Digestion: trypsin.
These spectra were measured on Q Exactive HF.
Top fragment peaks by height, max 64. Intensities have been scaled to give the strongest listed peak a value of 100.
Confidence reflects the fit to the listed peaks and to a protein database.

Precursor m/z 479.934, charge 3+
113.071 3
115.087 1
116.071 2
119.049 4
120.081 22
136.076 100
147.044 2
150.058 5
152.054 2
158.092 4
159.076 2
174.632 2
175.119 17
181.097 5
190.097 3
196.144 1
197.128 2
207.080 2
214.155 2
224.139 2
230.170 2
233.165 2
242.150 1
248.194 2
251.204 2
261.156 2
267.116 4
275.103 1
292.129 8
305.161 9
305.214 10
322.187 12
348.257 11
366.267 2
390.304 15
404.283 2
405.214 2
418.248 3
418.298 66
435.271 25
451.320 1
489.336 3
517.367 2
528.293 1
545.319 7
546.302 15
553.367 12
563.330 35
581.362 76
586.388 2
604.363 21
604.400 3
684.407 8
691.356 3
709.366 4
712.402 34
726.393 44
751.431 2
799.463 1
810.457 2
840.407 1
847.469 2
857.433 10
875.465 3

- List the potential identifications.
  [TMTpro]-LYMYQLFR
Certainty: 0.99
Runners-up: none

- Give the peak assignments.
  120.081: imm. F | 136.076: imm. Y | 158.092: y1-NH3 | 175.119: y1 | 214.155: QL-CO internal | 242.150: QL internal | 292.129: YQ internal | 305.161: y2-NH3 | 305.214: whole tag | 322.187: y2 | 390.304: a1 | 405.214: YQL internal | 418.248: y3-NH3 | 418.298: b1 | 435.271: y3 | 545.319: y4-H2O | 546.302: y4-NH3 | 553.367: a2 | 563.330: y4 | 581.362: b2 | 684.407: a3 | 709.366: y5-NH3 | 712.402: b3 | 726.393: y5 | 840.407: y6-NH3 | 847.469: a4 | 857.433: y6 | 875.465: b4

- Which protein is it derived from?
  Glycogen synthase kinase-3 beta (Gsk3b, P18266), residues 160 to 167.

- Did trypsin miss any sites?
  Count: 0.

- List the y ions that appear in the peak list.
  y1, y2, y3, y4, y5 and y6.